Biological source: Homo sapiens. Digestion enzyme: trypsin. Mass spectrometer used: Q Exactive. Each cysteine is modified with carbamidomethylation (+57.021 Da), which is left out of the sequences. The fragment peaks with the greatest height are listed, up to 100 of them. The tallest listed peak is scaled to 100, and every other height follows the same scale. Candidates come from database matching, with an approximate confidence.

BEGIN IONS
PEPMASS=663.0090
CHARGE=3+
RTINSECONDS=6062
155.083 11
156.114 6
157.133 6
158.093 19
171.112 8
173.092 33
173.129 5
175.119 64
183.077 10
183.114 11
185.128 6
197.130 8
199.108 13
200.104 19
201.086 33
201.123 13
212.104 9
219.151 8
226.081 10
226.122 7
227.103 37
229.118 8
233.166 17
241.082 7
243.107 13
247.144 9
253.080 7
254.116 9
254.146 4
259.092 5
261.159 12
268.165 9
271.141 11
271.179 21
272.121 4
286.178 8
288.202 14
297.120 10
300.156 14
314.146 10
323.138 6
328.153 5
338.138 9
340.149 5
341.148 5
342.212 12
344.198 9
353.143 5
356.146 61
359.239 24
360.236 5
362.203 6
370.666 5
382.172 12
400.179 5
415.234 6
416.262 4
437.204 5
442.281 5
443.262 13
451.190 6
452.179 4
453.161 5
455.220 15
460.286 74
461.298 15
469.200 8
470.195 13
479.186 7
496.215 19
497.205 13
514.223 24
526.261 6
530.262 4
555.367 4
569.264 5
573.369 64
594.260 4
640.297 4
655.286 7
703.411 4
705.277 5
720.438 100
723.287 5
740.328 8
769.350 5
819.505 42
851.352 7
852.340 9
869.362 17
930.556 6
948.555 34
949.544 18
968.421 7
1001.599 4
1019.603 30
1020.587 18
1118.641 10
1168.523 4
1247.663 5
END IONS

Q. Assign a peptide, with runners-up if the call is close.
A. EAAQNPEEVAEVFLTALR
P(correct): 0.99
Competing matches: n/a

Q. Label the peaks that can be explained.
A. 157.133 = AL-CO internal | 158.093 = y1-NH3 | 171.112 = VA internal | 173.092 = a2 | 175.119 = y1 | 183.077 = b2-H2O | 185.128 = AL internal | 199.108 = PE-CO internal | 200.104 = AQ internal | 201.086 = b2 | 201.123 = EV-CO internal | 212.104 = NP internal | 227.103 = PE internal | 229.118 = EV internal | 233.166 = FL-CO internal | 241.082 = EE-H2O internal | 243.107 = QN internal | 247.144 = VF internal | 254.116 = b3-H2O | 259.092 = EE internal | 261.159 = FL internal | 271.141 = AAQ internal | 271.179 = y2-NH3 | 272.121 = b3 | 288.202 = y2 | 300.156 = EVA internal | 314.146 = AQN internal | 342.212 = y3-NH3 | 344.198 = FLT-H2O internal | 356.146 = PEE internal | 359.239 = y3 | 362.203 = FLT internal | 382.172 = b4-H2O | 400.179 = b4 | 442.281 = y4-H2O | 443.262 = y4-NH3 | 460.286 = y4 | 469.200 = QNPE internal | 496.215 = b5-H2O | 497.205 = b5-NH3 | 514.223 = b5 | 555.367 = y5-H2O | 573.369 = y5 | 594.260 = b6-NH3 | 703.411 = y6-NH3 | 720.438 = y6 | 723.287 = b7-NH3 | 740.328 = b7 | 819.505 = y7 | 851.352 = b8-H2O | 852.340 = b8-NH3 | 869.362 = b8 | 930.556 = y8-H2O | 948.555 = y8 | 968.421 = b9 | 1019.603 = y9 | 1118.641 = y10 | 1168.523 = b11

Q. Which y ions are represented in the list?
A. y1, y2, y3, y4, y5, y6, y7, y8, y9 and y10.